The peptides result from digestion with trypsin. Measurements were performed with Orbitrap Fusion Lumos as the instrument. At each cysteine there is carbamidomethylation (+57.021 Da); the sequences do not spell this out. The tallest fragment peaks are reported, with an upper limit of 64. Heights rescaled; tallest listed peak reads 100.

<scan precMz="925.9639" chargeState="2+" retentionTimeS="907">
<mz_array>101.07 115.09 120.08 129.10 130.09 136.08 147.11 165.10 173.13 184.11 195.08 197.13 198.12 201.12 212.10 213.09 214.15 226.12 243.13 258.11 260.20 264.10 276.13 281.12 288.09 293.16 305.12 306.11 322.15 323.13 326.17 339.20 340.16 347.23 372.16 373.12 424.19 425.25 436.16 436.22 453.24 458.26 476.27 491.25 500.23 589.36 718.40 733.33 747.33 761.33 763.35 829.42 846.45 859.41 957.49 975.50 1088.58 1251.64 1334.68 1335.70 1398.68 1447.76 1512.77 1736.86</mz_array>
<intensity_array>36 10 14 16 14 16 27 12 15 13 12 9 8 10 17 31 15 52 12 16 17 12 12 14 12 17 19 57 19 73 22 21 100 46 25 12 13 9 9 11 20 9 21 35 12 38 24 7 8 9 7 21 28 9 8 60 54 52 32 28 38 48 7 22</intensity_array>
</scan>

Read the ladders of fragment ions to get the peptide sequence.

The precursor sits at m/z 925.9639 with charge 2+, so the neutral mass is 1849.913 Da.

From the C-terminus, the y series, with water plus one proton (19.018) as its origin:
y1 147.11: +128.09 = K
y2 260.20: +113.09 = L/I
y3 347.23: +87.03 = S
y4 476.27: +129.04 = E
y5 589.36: +113.09 = L/I
y6 718.40: +129.04 = E
y7 846.45: +128.05 = Q
y8 975.50: +129.05 = E
y9 1088.58: +113.08 = L/I
y10 1251.64: +163.06 = Y
y11 1398.68: +147.04 = M(+15.99)
y 1736.86: +338.18 = a gap that this step does not resolve
What is left from the last y ion to MH+: 114.06 = N

b-ion ladder, read starting at the N-terminus, from a single proton (1.007):
b2 212.10: +211.09 = a mass that would fit N + P
b3 340.16: +128.06 = Q
b4 453.24: +113.08 = L/I
b6 763.35: +310.11 = a mass that would fit M(+15.99) + Y

Given the precursor mass, the b ion at 212.10 and the y ion at 1736.86 break bonds that are 97.03 apart: P

This spectrum was matched to NPQIM[Oxidation]YLEQELESLK, which has a computed mass of 1849.913 Da. Telling L from I takes more than these masses.

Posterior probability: 0.99
Labelled peaks: y1 (147.11) | y2 (260.20) | y3 (347.23) | y4 (476.27) | y5 (589.36) | y6 (718.40) | y7 (846.45) | y8 (975.50) | y9 (1088.58) | y10 (1251.64) | y11 (1398.68) | y14 (1736.86) | b2 (212.10) | b3 (340.16) | b4 (453.24) | b6 (763.35) | y1-18 (129.10) | y1-17 (130.09) | y4-18 (458.26) | y7-17 (829.42) | y8-18 (957.49) | y11-64 (1334.68) | y12-64 (1447.76) | b2-17 (195.08) | b3-18 (322.15) | b3-17 (323.13) | b4-17 (436.22) | a2 (184.11) | a4 (425.25) | internal SL-28 (173.13) | internal PQ-28 (198.12) | internal SL (201.12) | internal PQ (226.12) | internal LE (243.13) | internal EQ (258.11) | internal PQI (339.20) | internal IM[Oxidation]Y (424.19) | internal LEQE (500.23) | imm. Q (101.07) | imm. Y (136.08)